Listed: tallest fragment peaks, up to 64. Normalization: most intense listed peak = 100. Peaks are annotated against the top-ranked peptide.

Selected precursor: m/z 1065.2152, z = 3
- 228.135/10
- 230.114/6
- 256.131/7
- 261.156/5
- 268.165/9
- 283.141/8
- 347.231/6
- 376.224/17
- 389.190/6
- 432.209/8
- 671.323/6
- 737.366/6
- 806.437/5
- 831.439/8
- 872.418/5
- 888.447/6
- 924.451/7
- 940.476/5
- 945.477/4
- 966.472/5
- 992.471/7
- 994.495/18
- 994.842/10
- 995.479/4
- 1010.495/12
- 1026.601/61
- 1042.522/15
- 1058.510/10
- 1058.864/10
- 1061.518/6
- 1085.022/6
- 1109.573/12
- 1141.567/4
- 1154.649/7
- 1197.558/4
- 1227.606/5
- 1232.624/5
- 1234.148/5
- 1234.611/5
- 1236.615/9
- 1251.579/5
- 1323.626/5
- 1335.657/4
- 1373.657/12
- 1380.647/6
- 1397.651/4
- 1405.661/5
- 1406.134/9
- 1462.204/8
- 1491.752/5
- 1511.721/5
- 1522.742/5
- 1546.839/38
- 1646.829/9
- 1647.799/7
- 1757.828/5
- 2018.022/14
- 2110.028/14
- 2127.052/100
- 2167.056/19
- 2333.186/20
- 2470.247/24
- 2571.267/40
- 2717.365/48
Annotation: 1026.60 -> y9, 1154.65 -> y10 +Q, 1546.84 -> y14, 831.44 -> y15²⁺ +D, 924.45 -> y17²⁺ +GE, 2018.02 -> y19 +GL, 1109.57 -> y21²⁺ +SI, 2333.19 -> y22 +D, 2470.25 -> y23 +H, 2571.27 -> y24 +T, 376.22 -> b3 +VLY, 1232.62 -> b11, 1646.83 -> b15, 2167.06 -> b20, 1058.86 -> precursor-H2O³⁺, 228.14 -> int GLG, 256.13 -> int GPT
Sequence: VLYVFTHDSIGLGEDGPTHQPIEQLASLR as its M+1 isotope - fairly confident
Modified residues: none
Backbone bonds with an ion: 12 of 28
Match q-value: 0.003
Measured neutral mass: 3192.624 Da (M+1 peak)
Stretches of unproven order: V1-Y3, V4-F5, S9-I10, G13-E14, G16-H19, P21-R29

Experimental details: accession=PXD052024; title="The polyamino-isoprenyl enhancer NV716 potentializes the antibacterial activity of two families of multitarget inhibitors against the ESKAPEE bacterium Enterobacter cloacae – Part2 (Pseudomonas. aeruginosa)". The sample was prepared from Pseudomonas aeruginosa BWHPSA046. Sample details: strain: PAO1; material: total cell lysate; extract: streptavidin enrichment of desthiobiotin-clicked proteins. Proteolysis: trypsin. Acquisition instrument: Q Exactive Plus. Peaks come from MaxQuant's processed lists, in which most multiply charged fragments are given as 1+.